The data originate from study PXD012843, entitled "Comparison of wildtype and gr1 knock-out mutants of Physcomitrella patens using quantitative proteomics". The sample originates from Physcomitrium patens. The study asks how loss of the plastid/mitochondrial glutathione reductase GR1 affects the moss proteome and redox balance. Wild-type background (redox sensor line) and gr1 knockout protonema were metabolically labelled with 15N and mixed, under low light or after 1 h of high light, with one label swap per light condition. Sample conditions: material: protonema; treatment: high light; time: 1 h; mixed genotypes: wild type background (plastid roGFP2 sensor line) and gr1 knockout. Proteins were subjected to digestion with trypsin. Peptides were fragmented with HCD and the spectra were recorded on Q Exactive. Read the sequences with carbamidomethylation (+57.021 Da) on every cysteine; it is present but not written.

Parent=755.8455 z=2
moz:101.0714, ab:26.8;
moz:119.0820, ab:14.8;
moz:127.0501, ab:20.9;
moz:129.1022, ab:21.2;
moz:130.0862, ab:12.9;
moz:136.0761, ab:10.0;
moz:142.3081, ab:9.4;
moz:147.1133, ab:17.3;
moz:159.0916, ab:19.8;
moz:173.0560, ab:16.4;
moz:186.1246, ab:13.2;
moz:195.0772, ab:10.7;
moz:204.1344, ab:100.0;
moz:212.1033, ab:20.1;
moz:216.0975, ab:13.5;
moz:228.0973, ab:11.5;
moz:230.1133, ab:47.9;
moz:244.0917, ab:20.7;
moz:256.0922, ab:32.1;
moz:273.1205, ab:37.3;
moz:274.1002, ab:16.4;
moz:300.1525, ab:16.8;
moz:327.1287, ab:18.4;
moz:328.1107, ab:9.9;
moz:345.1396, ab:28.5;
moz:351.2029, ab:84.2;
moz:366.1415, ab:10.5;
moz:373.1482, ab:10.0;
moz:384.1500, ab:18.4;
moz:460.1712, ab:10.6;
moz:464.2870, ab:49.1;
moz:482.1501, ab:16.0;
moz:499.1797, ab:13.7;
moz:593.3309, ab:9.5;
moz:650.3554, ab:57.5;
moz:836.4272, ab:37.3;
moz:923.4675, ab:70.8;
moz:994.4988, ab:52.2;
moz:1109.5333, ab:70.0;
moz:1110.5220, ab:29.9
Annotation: 147.11 (y1); 204.13 (y2); 351.20 (y3); 464.29 (y4); 593.33 (y5); 650.36 (y6); 836.43 (y7); 923.47 (y8); 994.50 (y9); 1109.53 (y10); 173.06 (b2); 274.10 (b3); 129.10 (y1-H2O); 130.09 (y1-NH3); 186.12 (y2-H2O); 256.09 (b3-H2O); 384.15 (b4-H2O); 499.18 (b5-H2O); 212.10 (int. TQ-H2O); 216.10 (int. QD-CO); 230.11 (int. TQ); 244.09 (int. QD); 327.13 (int. DTQ-H2O); 345.14 (int. DTQ); 373.15 (int. WGE); 460.17 (int. DTQD); 101.07 (imm. Q); 159.09 (imm. W)
Assignment: GDTQDASWGELFGK (99%)
PTMs: none | Formula: C66H95N17O24 | Intensity explained: 82% | Bond coverage: 12 of 13 | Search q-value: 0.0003 | Source protein: Major facilitator superfamily (MFS) profile domain-containing protein (LOC112277325, A9SWL4) | Observed mass: 1509.676 Da | Order not fixed by the main ion series: G1-D2